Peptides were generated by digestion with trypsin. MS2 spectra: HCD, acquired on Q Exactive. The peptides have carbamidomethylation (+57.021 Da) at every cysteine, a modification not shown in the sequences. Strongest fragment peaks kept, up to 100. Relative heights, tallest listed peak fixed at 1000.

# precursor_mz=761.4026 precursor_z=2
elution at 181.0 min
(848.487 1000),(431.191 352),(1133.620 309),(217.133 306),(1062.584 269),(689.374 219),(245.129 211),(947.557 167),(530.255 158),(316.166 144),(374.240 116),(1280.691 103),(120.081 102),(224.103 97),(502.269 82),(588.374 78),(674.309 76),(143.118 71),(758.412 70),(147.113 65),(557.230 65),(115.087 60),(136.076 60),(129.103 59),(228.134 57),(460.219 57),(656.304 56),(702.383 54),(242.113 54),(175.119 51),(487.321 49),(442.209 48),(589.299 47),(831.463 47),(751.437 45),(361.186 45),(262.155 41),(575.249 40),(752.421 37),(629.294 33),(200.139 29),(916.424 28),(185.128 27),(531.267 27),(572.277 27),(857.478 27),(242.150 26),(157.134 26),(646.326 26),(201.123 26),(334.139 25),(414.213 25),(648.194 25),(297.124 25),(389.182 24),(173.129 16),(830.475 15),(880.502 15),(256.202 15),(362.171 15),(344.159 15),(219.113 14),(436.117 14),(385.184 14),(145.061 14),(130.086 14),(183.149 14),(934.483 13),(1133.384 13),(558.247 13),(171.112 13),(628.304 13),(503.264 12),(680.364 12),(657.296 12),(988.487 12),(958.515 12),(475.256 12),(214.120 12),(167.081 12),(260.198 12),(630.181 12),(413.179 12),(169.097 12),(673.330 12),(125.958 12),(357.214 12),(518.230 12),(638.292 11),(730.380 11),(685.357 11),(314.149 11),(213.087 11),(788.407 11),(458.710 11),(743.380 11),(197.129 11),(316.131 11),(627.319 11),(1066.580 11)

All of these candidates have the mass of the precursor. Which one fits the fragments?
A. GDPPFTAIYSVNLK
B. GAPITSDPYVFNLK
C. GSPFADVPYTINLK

C, peptide GSPFADVPYTINLK.

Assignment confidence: 99%
Fragment annotation: imm. F (120.081), y1-H2O (129.103), y1-NH3 (130.086), imm. Y (136.076), b2 (145.061), y1 (147.113), int(VP) (197.129), int(IN-CO) (200.139), a3 (214.120), int(PF-CO) (217.133), int(FA) (219.113), b3-H2O (224.103), int(IN) (228.134), b3 (242.113), int(PF) (245.129), y2 (260.198), int(PFA) (316.166), int(FAD) (334.139), int(PYT-H2O) (344.159), y3-NH3 (357.214), a4 (361.186), int(PYT) (362.171), y3 (374.240), b4 (389.182), int(PFAD) (431.191), b5-H2O (442.209), b5 (460.219), int(PYTI) (475.256), y4 (487.321), b6 (575.249), y5 (588.374), int(PYTIN) (589.299), b7-H2O (656.304), b7 (674.309), y12-H2O++ (680.364), y12++ (689.374), int(PYTINL) (702.383), y6 (751.437), y7-H2O (830.475), y7-NH3 (831.463), y7 (848.487), b9-H2O (916.424), y8 (947.557), y9 (1062.584), y10 (1133.620), y11 (1280.691)